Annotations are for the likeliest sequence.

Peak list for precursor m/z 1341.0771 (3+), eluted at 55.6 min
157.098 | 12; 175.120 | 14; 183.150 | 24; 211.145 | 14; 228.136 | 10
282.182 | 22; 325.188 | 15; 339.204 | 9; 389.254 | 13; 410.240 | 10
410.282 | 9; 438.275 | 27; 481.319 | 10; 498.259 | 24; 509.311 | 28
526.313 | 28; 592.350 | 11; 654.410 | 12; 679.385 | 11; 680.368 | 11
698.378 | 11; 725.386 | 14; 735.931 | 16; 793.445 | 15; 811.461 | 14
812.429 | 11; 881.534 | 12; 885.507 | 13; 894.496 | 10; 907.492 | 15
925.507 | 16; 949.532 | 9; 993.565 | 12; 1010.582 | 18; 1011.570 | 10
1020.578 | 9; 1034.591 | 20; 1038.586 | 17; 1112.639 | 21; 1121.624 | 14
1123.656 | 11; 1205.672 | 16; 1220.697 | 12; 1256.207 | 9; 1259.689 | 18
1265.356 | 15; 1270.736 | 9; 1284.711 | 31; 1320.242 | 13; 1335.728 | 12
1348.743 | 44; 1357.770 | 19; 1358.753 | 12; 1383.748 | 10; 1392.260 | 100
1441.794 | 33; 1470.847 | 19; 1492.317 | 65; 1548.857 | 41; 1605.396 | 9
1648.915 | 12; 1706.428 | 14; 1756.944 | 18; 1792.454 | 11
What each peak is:
m/z 175.120: y_1
m/z 389.254: y_3
m/z 526.313: y_4
m/z 654.410: y_5
m/z 881.534: y_7
m/z 1010.582: y_8
m/z 1123.656: y_9
m/z 1270.736: y_10
m/z 1357.770: y_11
m/z 679.385: y_11 2+
m/z 1470.847: y_12
m/z 735.931: y_12 2+
m/z 793.445: y_13 2+
m/z 885.507: y_15 2+
m/z 949.532: y_16 2+
m/z 1034.591: y_18 2+
m/z 1112.639: y_20 2+
m/z 1205.672: y_21 2+
m/z 1256.207: y_22 2+
m/z 1284.711: y_23 2+
m/z 1320.242: y_24 2+
m/z 1348.743: y_25 2+
m/z 1392.260: y_26 2+
m/z 1441.794: y_27 2+
m/z 1492.317: y_28 2+
m/z 1548.857: y_29 2+
m/z 1605.396: y_30 2+
m/z 1648.915: y_31 2+
m/z 1706.428: y_32 2+
m/z 1756.944: y_33 2+
m/z 1792.454: y_34 2+
m/z 1265.356: y_36 3+
m/z 157.098: b_2
m/z 228.136: b_3
m/z 325.188: b_4
m/z 438.275: b_5
m/z 509.311: b_6
m/z 725.386: b_8
m/z 812.429: b_9
m/z 925.507: b_10
m/z 1038.586: b_11
m/z 993.565: y_8-NH3
m/z 1383.748: y_26-NH3 2+
m/z 592.350: b_7-H2O
m/z 907.492: b_10-H2O
m/z 1020.578: b_11-H2O
m/z 1121.624: b_12-H2O
m/z 1220.697: b_13-H2O
m/z 410.282: a_5
m/z 481.319: a_6
m/z 183.150: internal-PI-CO
m/z 211.145: internal-PI
m/z 282.182: internal-API
m/z 339.204: internal-GAPI
m/z 498.259: internal-PIATD
Possible identities:
  VGAPIATDSLLTVSGAGTWGVGLQLADISFIENLKHTLR - 0.98
PTMs: none; Elemental formula: C181H294N48O55; Calculated mass: 4020.1684 Da; Intensity explained: 90%; Bonds covered: 32 of 38; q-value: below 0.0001; Protein's organism: Nitratidesulfovibrio vulgaris; Order not fixed by the main ion series: V1-G2, G20-V21, G22-L23, L25-A26, N33-L34, T37-L38

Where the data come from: Species in the dataset: Nitratidesulfovibrio vulgaris str. Hildenborough and Methanococcus maripaludis S2. The sample: material: whole cells; medium: CCMA medium, anaerobic, 37 °C; time: stationary phase. The protein sample was treated with trypsin for digestion. Fragment spectra were generated by HCD and measured on Orbitrap Exploris 480.